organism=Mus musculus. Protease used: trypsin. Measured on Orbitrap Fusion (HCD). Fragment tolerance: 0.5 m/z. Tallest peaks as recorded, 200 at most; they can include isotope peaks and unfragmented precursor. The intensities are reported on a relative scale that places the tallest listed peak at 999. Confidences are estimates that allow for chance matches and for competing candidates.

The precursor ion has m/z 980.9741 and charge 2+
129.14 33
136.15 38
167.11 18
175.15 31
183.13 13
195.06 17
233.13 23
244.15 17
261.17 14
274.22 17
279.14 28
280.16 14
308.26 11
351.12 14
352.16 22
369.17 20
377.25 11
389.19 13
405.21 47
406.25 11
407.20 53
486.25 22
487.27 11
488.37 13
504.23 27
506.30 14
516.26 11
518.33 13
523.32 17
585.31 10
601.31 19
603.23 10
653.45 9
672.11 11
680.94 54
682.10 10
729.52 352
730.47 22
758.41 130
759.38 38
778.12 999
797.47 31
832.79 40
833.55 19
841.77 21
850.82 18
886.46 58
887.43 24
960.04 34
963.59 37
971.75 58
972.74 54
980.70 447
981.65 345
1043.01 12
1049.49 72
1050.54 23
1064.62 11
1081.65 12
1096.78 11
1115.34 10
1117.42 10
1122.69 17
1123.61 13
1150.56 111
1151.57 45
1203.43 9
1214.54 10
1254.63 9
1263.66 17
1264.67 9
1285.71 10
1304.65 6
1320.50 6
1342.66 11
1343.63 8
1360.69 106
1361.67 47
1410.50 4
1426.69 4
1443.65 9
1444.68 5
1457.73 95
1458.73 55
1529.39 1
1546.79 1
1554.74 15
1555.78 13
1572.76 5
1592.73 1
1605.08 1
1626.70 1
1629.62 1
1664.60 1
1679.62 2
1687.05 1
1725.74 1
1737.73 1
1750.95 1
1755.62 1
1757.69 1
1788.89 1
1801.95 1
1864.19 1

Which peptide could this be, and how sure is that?
1. YDQPPPITYQPQQTER (confident, 99%)

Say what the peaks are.
- y1, 175.15
- b2, 279.14
- y3, 405.21
- y3 isotope, 406.25
- b3, 407.20
- b4-H2O, 486.25
- b4, 504.23
- y11²⁺, 680.94
- y12²⁺, 729.52
- y6, 758.41
- y6 isotope, 759.38
- y13²⁺, 778.12
- y7, 886.46
- y7 isotope, 887.43
- y8, 1049.49
- y8 isotope, 1050.54
- y9, 1150.56
- y9 isotope, 1151.57
- y11, 1360.69
- y11 isotope, 1361.67
- y12, 1457.73
- y12 isotope, 1458.73